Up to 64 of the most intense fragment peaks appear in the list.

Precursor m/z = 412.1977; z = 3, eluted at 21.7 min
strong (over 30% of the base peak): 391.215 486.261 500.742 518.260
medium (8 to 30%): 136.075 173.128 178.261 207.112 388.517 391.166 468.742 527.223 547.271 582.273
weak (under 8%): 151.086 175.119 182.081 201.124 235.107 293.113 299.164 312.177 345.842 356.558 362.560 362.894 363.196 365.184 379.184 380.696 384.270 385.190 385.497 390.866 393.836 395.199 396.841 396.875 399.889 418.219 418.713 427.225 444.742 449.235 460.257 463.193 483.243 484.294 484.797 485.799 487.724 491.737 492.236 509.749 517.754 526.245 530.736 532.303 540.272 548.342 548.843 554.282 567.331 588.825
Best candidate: AYM(ox)QYIHHR
Estimated confidence: 0.99
Alternative assignments: -
Elemental formula: C55H79N17O14S | Theoretical neutral mass: 1233.5713 Da | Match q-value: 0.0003 | Organism: Homo sapiens | Order not fixed by the main ion series: Y5-I6
Explained peaks:
y1: 175.12
y2: 312.18
y3: 449.24
y5^2: 363.20
y6^2: 427.23
y7^2: 500.74
y8^2: 582.27
y8^3: 388.52
b2: 235.11
b8^2: 530.74
y6-NH3^2: 418.71
y7-CH4SO^2: 468.74
a2: 207.11
parent-CH4SO^3: 390.87
Imm-Y: 136.08

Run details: The sample analysed here came from Homo sapiens. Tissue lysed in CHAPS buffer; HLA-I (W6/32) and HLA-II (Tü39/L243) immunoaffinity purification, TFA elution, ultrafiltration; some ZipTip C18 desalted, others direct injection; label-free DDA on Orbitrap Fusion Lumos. Experimental condition: material: brain tumor tissue; clinical group: medulloblastoma; extract: HLA class I immunoprecipitation (W6/32). Protease: none. The peptide ions were fragmented by CID; the mass spectrometer was Orbitrap Fusion Lumos.